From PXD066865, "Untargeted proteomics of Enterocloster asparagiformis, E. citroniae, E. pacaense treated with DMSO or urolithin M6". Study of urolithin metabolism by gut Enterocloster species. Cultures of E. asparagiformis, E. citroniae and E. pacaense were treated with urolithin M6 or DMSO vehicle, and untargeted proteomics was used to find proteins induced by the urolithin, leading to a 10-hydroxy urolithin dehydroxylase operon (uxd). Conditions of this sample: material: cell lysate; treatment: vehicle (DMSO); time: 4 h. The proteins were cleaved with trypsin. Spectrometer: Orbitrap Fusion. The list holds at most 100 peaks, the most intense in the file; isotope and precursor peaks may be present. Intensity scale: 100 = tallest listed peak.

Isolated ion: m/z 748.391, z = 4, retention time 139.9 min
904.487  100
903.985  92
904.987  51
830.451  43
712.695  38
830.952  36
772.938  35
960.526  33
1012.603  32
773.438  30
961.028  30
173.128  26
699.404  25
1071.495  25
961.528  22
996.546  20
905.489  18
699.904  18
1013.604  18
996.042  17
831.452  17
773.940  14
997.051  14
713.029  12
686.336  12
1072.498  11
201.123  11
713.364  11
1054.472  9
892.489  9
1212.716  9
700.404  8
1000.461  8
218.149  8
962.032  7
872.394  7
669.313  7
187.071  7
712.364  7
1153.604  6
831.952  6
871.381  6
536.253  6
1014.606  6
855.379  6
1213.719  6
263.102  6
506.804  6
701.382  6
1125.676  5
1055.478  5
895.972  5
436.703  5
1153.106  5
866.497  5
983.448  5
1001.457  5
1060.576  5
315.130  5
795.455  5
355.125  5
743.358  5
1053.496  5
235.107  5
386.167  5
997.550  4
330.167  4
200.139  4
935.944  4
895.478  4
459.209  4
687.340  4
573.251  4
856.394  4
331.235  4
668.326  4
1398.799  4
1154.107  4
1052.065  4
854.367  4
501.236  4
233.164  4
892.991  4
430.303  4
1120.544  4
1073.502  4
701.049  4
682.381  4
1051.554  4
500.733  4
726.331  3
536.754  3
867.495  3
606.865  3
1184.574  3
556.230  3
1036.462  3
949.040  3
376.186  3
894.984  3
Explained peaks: y2 at 218.15 | y3 at 331.24 | y4 at 430.30 | y9 at 1012.60 | y9^2 at 506.80 | y10 at 1125.68 | y11 at 1212.72 | y11^2 at 606.87 | y13^2 at 699.40 | y14^2 at 772.94 | y15^2 at 830.45 | y16^2 at 903.99 | y17^2 at 960.53 | y18^2 at 996.04 | y21^2 at 1153.11 | b2 at 201.12 | b3 at 330.17 | b4 at 459.21 | b5 at 573.25 | b6 at 686.34 | b7 at 743.36 | b8 at 872.39 | b9 at 1000.46 | b10 at 1071.50 | b11 at 1184.57 | y2-18 at 200.14 | y16-18^2 at 894.98 | y16-17^2 at 895.48 | y19-17^2 at 1051.55 | b5-17 at 556.23 | b6-18 at 668.33 | b6-17 at 669.31 | b7-17 at 726.33 | b8-17 at 855.38 | b10-18 at 1053.50 | b10-17 at 1054.47 | a2 at 173.13 | internal GE at 187.07 | internal FD-28 at 235.11 | internal FD at 263.10 | internal GEQ at 315.13 | internal IFD at 376.19 | internal GEQA at 386.17 | internal PVKEEV at 682.38 | b6 M+1 at 687.34 | y13^2 M+1 at 699.90 | y13^2 M+2 at 700.40 | y14^2 M+1 at 773.44 | y14^2 M+2 at 773.94 | y15^2 M+1 at 830.95 | y15^2 M+2 at 831.45 | y15^2 M+3 at 831.95 | y16-17^2 M+1 at 895.97 | y16^2 M+1 at 904.49 | y16^2 M+2 at 904.99 | y16^2 M+3 at 905.49 | y17^2 M+1 at 961.03 | y17^2 M+2 at 961.53 | y17^2 M+3 at 962.03 | y18^2 M+1 at 996.55 | y18^2 M+2 at 997.05 | y18^2 M+3 at 997.55 | b9 M+1 at 1001.46 | y9 M+1 at 1013.60 | y9 M+2 at 1014.61 | b10-17 M+1 at 1055.48 | b10 M+1 at 1072.50 | b10 M+2 at 1073.50 | y21^2 M+1 at 1153.60 | y21^2 M+2 at 1154.11 | y11 M+1 at 1213.72
Proposed peptides:
- SLEENLGEQAIFDFGQSLPVKEEVLAK (secure)
Mods: none
Formula: C134H212N32O45
Backbone bonds with an ion: 19 of 26
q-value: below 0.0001
Organism: [Clostridium] asparagiforme
Measured neutral mass: 2989.535 Da
Order not shown by the fragments: S1-L2, G15-Q16, P19-E23, A26-K27